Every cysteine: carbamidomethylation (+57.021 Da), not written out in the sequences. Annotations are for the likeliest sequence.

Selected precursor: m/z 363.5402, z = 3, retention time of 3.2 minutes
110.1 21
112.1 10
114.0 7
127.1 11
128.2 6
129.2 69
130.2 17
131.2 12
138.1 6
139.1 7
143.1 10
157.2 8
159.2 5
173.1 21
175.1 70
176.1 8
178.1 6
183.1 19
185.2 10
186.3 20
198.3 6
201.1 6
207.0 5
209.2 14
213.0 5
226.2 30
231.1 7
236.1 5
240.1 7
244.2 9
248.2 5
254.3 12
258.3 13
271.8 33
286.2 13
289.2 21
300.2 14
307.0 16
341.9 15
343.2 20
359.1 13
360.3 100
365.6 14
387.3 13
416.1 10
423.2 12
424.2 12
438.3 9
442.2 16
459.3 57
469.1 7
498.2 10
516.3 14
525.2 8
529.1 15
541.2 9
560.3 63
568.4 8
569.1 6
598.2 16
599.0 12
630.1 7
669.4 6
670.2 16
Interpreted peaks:
* 360.3 = y3+
* 175.1 = y1+
* 560.3 = y5+
* 459.3 = y4+
* 271.8 = y5-H2O++
* 343.2 = y3-NH3+
* 359.1 = b3+
* 423.2 = y8++
* 416.1 = b4+
* 244.2 = b2+
* 157.2 = y1-H2O+
Best candidate: DKDGLTVGKR
Match probability: 99%
Not ruled out: none close
PTMs: none
Monoisotopic mass: 1087.5986 Da
Matched intensity: 37%
Precursor neutral mass: 1087.599 Da

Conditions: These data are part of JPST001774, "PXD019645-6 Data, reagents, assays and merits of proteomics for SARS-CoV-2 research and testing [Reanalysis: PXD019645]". Proteolysis: trypsin. Acquisition instrument: Orbitrap Fusion Lumos. Low-resolution MS/MS; allow 0.5 m/z on fragment masses.